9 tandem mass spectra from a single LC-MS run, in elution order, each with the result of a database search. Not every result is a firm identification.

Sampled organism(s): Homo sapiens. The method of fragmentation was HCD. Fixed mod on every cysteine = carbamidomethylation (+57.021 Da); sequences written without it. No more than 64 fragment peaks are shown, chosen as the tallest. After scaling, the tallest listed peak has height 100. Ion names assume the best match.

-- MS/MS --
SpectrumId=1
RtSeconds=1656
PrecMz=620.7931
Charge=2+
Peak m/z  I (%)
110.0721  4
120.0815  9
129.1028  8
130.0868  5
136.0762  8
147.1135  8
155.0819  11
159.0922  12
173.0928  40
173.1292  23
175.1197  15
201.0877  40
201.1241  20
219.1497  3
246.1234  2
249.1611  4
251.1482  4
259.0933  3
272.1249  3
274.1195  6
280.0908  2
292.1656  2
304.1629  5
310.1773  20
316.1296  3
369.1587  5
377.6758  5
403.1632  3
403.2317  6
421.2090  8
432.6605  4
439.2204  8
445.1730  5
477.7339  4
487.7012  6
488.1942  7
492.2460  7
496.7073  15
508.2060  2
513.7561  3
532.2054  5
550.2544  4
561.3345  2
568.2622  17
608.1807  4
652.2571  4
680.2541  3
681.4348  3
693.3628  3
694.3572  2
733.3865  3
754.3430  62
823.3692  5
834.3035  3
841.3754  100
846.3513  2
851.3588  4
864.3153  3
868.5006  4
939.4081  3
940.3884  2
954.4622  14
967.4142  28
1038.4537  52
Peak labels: 147.1135 is y1, 310.1773 is y2, 439.2204 is y3, 568.2622 is y4, 754.3430 is y5, 377.6758 is y5++, 841.3754 is y6, 954.4622 is y7, 477.7339 is y7++, 129.1028 is y1-H2O, 130.0868 is y1-NH3, 292.1656 is y2-H2O, 421.2090 is y3-H2O, 550.2544 is y4-H2O, 369.1587 is y5-NH3++, 823.3692 is y6-H2O, 173.1292 is int IS-CO, 201.1241 is int IS, 246.1234 is int SW-CO, 259.0933 is int EE, 274.1195 is int SW, 316.1296 is int WE, 403.1632 is int SWE, 445.1730 is int WEE, 532.2054 is int SWEE, 136.0762 is immonium Y, 159.0922 is immonium W
First choice: (carb)-DKISWEEYK (prob. 80%) or DK(carb)ISWEEYK (prob. 10%)

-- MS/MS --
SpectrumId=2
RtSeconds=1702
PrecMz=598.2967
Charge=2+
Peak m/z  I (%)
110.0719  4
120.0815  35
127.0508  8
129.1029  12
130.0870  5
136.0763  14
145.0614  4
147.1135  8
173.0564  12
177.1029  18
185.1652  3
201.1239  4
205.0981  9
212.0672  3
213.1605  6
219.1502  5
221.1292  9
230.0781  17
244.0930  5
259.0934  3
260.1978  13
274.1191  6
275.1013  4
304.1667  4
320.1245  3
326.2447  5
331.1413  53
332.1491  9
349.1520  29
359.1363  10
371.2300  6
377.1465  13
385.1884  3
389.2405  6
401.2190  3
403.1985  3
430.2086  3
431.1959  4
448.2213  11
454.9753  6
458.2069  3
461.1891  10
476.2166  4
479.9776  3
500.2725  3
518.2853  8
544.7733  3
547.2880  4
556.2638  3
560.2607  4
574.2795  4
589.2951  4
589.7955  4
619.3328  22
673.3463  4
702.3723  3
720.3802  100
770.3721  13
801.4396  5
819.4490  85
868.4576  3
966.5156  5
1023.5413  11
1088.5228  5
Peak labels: 147.1135 is y1, 260.1978 is y2, 389.2405 is y3, 518.2853 is y4, 619.3328 is y5, 720.3802 is y6, 819.4490 is y7, 966.5156 is y8, 1023.5413 is y9, 173.0564 is b2, 230.0781 is b3, 377.1465 is b4, 476.2166 is b5, 129.1029 is y1-H2O, 130.0870 is y1-NH3, 371.2300 is y3-H2O, 500.2725 is y4-H2O, 702.3723 is y6-H2O, 801.4396 is y7-H2O, 401.2190 is y7-H2O++, 212.0672 is b3-H2O, 359.1363 is b4-H2O, 458.2069 is b5-H2O, 145.0614 is a2, 349.1520 is a4, 448.2213 is a5, 589.2951 is prec-H2O++, 177.1029 is int GF-CO, 201.1239 is int VT, 205.0981 is int GF, 259.0934 is int EE, 304.1667 is int GFV, 320.1245 is int DGF, 332.1491 is int TTE, 461.1891 is int TTEE, 120.0815 is immonium F, 589.7955 is prec-H2O++ isotope
First choice: GDGFVTTEELK (prob. 99%)
Share of listed intensity explained: 73%

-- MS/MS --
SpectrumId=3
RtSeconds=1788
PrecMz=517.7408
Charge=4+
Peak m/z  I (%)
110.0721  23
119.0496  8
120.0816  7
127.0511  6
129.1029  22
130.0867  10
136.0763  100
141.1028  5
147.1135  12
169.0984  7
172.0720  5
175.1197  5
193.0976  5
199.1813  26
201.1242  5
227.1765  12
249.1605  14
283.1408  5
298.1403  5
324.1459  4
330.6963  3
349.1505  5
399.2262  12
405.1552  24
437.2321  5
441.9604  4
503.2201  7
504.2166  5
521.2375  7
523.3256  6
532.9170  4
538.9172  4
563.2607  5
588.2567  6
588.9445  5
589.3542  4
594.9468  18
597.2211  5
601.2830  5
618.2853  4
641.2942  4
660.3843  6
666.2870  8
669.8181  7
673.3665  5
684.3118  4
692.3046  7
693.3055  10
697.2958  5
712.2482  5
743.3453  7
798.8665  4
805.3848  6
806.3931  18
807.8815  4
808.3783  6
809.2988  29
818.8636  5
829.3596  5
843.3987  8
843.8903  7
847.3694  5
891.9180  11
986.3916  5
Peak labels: 147.1135 is y1, 523.3256 is y4, 660.3843 is y5, 330.6963 is y5++, 399.2262 is y6++, 601.2830 is y10++, 669.8181 is y11++, 743.3453 is y12++, 538.9172 is y13+++, 843.3987 is y14++, 891.9180 is y15++, 594.9468 is y15+++, 641.2942 is b17+++, 129.1029 is y1-H2O, 130.0867 is y1-NH3, 798.8665 is y13-H2O++, 298.1403 is int PAE, 697.2958 is int PAEFHD, 110.0721 is immonium H, 120.0816 is immonium F
First choice: LGN(deam)PAEFHDSSDHHTFKK (prob. 80%) or LGNPAEFHDSSDHHTFKK as its M+1 isotope (prob. 10%)

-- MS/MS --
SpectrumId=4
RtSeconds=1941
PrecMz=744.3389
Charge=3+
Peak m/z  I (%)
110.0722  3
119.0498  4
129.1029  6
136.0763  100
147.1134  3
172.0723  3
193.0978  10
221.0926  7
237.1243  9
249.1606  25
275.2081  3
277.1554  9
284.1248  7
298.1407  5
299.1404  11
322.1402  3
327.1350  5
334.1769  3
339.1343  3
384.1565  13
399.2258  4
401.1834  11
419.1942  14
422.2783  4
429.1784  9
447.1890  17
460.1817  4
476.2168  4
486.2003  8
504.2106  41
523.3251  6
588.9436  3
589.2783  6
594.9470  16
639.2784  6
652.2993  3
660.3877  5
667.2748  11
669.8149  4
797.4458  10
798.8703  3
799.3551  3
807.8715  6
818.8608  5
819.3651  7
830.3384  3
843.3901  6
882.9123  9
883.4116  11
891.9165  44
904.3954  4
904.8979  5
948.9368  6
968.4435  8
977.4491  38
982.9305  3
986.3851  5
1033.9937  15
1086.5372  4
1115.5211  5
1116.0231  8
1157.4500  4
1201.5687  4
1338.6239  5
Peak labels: 147.1134 is y1, 275.2081 is y2, 422.2783 is y3, 523.3251 is y4, 660.3877 is y5, 797.4458 is y6, 399.2258 is y6++, 1086.5372 is y9, 1201.5687 is y10, 1338.6239 is y11, 669.8149 is y11++, 807.8715 is y13++, 843.3901 is y14++, 891.9165 is y15++, 948.9368 is y16++, 977.4491 is y17++, 1033.9937 is y18++, 277.1554 is b2, 334.1769 is b3, 129.1029 is y1-H2O, 798.8703 is y13-H2O++, 799.3551 is y13-NH3++, 882.9123 is y15-H2O++, 883.4116 is y15-NH3++, 968.4435 is y17-H2O++, 249.1606 is a2, 1115.5211 is prec++, 172.0723 is int GN, 298.1407 is int PAE, 110.0722 is immonium H, 136.0763 is immonium Y, 1116.0231 is prec++ isotope
First choice: YLGNPAEFHDSSDHHTFKK as its M+1 isotope (prob. 90%)
Share of listed intensity explained: 59%

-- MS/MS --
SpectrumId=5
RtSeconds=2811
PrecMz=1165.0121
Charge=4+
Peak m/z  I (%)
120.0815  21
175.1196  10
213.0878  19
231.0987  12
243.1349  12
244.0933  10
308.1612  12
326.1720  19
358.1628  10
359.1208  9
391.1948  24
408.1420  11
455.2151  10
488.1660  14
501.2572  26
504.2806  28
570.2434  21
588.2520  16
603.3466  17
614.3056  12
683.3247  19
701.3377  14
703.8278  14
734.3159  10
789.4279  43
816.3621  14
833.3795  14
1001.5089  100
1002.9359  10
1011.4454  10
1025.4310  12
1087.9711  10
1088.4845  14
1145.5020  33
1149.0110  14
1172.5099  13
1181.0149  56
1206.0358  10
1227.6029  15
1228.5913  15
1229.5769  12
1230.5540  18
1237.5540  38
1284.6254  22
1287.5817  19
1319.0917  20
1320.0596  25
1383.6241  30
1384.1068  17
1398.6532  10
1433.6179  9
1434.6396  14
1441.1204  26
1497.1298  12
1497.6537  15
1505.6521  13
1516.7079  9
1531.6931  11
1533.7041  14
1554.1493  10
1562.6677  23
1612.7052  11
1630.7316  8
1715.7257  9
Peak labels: 175.1196 is y1, 391.1948 is y3, 504.2806 is y4, 603.3466 is y5, 789.4279 is y6, 1001.5089 is y8, 501.2572 is y8++, 1227.6029 is y10, 614.3056 is y10++, 1284.6254 is y11, 1398.6532 is y12, 1087.9711 is y18++, 1145.5020 is y19++, 1181.0149 is y20++, 1237.5540 is y21++, 1319.0917 is y22++, 1441.1204 is y24++, 1562.6677 is y26++, 231.0987 is b2, 588.2520 is b5, 701.3377 is b6, 816.3621 is b7, 1230.5540 is b11, 1287.5817 is b12, 1434.6396 is b13, 1533.7041 is b14, 1149.0110 is b20++, 1715.7257 is b30++, 1172.5099 is y20-NH3++, 1554.1493 is y26-NH3++, 213.0878 is b2-H2O, 326.1720 is b3-H2O, 455.2151 is b4-H2O, 570.2434 is b5-H2O, 683.3247 is b6-H2O, 1630.7316 is b15-H2O, 243.1349 is int LE, 244.0933 is int DQ, 358.1628 is int LED, 359.1208 is int DQD, 408.1420 is int DEY, 488.1660 is int DQDE, 120.0815 is immonium F
First choice: ETLEDIDKNGDGFVDQDEYIADM(ox)FSHEENGPEPDWVLSER (prob. 99%)
Share of listed intensity explained: 75%

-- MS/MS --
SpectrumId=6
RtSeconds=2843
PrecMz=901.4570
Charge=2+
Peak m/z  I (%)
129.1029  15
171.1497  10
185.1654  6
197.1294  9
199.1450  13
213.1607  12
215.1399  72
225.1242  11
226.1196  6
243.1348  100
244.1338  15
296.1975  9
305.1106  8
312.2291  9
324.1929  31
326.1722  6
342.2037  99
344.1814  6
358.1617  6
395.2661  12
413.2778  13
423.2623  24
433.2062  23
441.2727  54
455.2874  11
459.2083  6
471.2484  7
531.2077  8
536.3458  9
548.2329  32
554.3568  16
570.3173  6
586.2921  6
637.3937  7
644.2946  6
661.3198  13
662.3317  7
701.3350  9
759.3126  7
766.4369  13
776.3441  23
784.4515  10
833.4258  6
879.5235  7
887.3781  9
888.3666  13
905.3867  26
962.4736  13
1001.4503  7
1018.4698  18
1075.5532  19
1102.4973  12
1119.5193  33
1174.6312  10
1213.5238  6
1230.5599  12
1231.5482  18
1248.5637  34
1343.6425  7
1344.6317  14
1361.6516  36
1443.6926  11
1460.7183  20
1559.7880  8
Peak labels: 305.1106 is y3, 433.2062 is y4, 548.2329 is y5, 661.3198 is y6, 776.3441 is y7, 905.3867 is y8, 1018.4698 is y9, 1119.5193 is y10, 1248.5637 is y11, 1361.6516 is y12, 1460.7183 is y13, 1559.7880 is y14, 243.1348 is b2, 342.2037 is b3, 441.2727 is b4, 554.3568 is b5, 784.4515 is b7, 531.2077 is y5-NH3, 644.2946 is y6-NH3, 759.3126 is y7-NH3, 887.3781 is y8-H2O, 888.3666 is y8-NH3, 1001.4503 is y9-NH3, 1102.4973 is y10-NH3, 1230.5599 is y11-H2O, 1231.5482 is y11-NH3, 1343.6425 is y12-H2O, 1344.6317 is y12-NH3, 1443.6926 is y13-NH3, 225.1242 is b2-H2O, 324.1929 is b3-H2O, 423.2623 is b4-H2O, 536.3458 is b5-H2O, 766.4369 is b7-H2O, 879.5235 is b8-H2O, 215.1399 is a2, 413.2778 is a4, 171.1497 is int VV-CO, 185.1654 is int IV-CO, 199.1450 is int VV, 213.1607 is int IV, 312.2291 is int IVV, 326.1722 is int LET-H2O, 344.1814 is int LET, 358.1617 is int LED, 459.2083 is int TLED, 471.2484 is int LEDI
First choice: EIVVLETLEDIDKNGD (prob. 99%)
Share of listed intensity explained: 85%

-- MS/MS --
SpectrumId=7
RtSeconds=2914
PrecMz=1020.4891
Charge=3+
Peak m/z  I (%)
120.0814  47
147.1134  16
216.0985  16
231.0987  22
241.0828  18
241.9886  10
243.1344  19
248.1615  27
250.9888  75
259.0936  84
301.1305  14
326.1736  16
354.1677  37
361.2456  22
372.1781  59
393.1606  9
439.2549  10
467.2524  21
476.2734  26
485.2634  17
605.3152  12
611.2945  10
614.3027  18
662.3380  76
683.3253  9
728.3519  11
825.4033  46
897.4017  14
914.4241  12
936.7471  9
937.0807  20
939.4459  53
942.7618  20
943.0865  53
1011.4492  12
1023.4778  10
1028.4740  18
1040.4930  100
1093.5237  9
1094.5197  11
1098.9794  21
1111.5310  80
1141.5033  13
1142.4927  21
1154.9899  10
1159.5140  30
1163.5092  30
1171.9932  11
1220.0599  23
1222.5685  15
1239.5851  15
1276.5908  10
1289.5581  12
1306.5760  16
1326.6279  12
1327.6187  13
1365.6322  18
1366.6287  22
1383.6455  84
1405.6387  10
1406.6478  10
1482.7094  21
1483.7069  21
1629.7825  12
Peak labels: 147.1134 is y1, 248.1615 is y2, 361.2456 is y3, 476.2734 is y4, 605.3152 is y5, 662.3380 is y6, 825.4033 is y7, 939.4459 is y8, 1040.4930 is y9, 1111.5310 is y10, 1239.5851 is y11, 1326.6279 is y12, 1383.6455 is y13, 1482.7094 is y14, 1629.7825 is y15, 1406.6478 is b24++, 1093.5237 is y10-H2O, 1222.5685 is y11-NH3, 611.2945 is y11-H2O++, 1365.6322 is y13-H2O, 1366.6287 is y13-NH3, 683.3253 is y13-H2O++, 216.0985 is int SQ, 231.0987 is int EE-CO, 241.0828 is int EE-H2O, 243.1344 is int EI, 259.0936 is int EE, 301.1305 is int NW, 354.1677 is int EEI-H2O, 372.1781 is int EEI, 393.1606 is int NMF, 485.2634 is int EEIL, 120.0814 is immonium F, 1094.5197 is y10-H2O isotope, 1483.7069 is y14 isotope
First choice: (ac)-TKEEILENWNMFVGSQATNYGEDLTK (prob. 85%)
Share of listed intensity explained: 66%

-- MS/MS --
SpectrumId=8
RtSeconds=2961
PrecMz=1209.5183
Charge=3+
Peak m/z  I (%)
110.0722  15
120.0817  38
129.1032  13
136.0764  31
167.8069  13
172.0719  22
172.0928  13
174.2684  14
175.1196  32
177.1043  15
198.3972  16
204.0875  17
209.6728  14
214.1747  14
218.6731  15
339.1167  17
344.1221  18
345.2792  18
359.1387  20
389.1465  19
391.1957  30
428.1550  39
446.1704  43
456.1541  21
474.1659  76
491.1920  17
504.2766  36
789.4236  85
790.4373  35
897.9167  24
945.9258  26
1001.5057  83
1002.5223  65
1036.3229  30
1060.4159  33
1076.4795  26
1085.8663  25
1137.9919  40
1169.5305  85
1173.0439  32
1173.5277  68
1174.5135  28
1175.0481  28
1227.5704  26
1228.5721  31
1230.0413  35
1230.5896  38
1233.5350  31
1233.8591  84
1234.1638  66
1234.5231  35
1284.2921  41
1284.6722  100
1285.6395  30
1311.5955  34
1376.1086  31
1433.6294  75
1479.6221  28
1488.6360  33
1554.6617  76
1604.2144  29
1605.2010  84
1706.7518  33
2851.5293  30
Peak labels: 175.1196 is y1, 391.1957 is y3, 504.2766 is y4, 789.4236 is y6, 1001.5057 is y8, 1554.6617 is y26++, 1604.2144 is y27++, 1488.6360 is y25-NH3++, 110.0722 is immonium H, 120.0817 is immonium F, 136.0764 is immonium Y
First choice: (carb)-GDGFVDQDEYIADMFSHEENGPEPDWVLSER (prob. 60%)

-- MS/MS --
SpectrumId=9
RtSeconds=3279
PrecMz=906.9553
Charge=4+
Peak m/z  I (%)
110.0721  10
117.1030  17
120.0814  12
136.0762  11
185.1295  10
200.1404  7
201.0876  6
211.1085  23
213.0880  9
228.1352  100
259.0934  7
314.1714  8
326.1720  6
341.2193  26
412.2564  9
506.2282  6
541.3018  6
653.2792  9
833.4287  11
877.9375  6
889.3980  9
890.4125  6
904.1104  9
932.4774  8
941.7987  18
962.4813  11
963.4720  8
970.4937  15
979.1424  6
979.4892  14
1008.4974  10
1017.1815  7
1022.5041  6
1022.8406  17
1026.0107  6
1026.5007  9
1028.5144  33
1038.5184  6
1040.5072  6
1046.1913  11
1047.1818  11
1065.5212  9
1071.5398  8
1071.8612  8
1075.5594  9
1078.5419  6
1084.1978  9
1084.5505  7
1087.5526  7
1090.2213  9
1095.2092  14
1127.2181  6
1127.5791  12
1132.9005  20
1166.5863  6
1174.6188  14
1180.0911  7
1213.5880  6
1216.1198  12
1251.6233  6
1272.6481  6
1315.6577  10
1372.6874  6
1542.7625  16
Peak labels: 653.2792 is y5, 889.3980 is y7, 1216.1198 is y21++, 1251.6233 is y22++, 1315.6577 is y23++, 1542.7625 is y27++, 1071.8612 is y28+++, 228.1352 is b2, 341.2193 is b3, 412.2564 is b4, 541.3018 is b5, 1084.1978 is b29+++, 1084.5505 is y9-NH3, 890.4125 is y15-H2O++, 211.1085 is b2-NH3, 200.1404 is a2, 314.1714 is int LAE, 326.1720 is int PDL, 506.2282 is int YDNI, 110.0721 is immonium H, 136.0762 is immonium Y
First choice: VQLAEPDLEQAAHLIQALSN(deam)HEDVIHVYDNIE (prob. 40%) or VQLAEPDLEQAAHLIQ(deam)ALSNHEDVIHVYDNIE (prob. 25%) or VQLAEPDLEQ(deam)AAHLIQALSNHEDVIHVYDNIE (prob. 15%) or VQLAEPDLEQAAHLIQALSNHEDVIHVYDNIE as its M+1 isotope (prob. 10%)